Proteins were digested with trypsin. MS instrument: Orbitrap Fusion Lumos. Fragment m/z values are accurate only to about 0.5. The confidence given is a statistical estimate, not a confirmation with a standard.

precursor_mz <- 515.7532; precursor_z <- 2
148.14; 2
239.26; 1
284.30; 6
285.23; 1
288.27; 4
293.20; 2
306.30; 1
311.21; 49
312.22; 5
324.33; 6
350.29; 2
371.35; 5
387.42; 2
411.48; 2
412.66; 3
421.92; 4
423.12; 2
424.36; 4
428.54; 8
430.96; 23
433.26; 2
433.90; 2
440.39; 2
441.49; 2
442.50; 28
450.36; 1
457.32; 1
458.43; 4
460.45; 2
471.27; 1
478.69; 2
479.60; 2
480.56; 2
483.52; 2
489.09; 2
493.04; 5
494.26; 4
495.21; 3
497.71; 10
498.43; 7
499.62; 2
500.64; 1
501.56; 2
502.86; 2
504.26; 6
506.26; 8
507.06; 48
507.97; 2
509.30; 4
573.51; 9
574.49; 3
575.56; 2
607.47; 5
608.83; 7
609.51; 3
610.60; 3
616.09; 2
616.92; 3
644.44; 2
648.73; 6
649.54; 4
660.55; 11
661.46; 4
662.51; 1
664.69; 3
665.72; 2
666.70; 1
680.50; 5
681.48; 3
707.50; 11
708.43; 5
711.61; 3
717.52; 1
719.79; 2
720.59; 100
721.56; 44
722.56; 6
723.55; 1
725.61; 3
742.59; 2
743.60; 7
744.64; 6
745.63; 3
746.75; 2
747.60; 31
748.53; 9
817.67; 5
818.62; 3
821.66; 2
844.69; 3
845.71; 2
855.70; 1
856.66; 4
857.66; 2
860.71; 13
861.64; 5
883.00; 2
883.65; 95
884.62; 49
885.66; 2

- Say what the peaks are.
  y1 148.14, y2 311.21, b3 324.33, y3 424.36, b7^2 442.50, precursor-H2O^2 507.06, b5 607.47, y5 707.50, y5 13C 708.43, b6 720.59, b6 13C 721.56, y6 844.69, y6 13C 845.71, b7 883.65, b7 13C 884.62

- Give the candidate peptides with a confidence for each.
  1. SVHPWIYE, probability 98%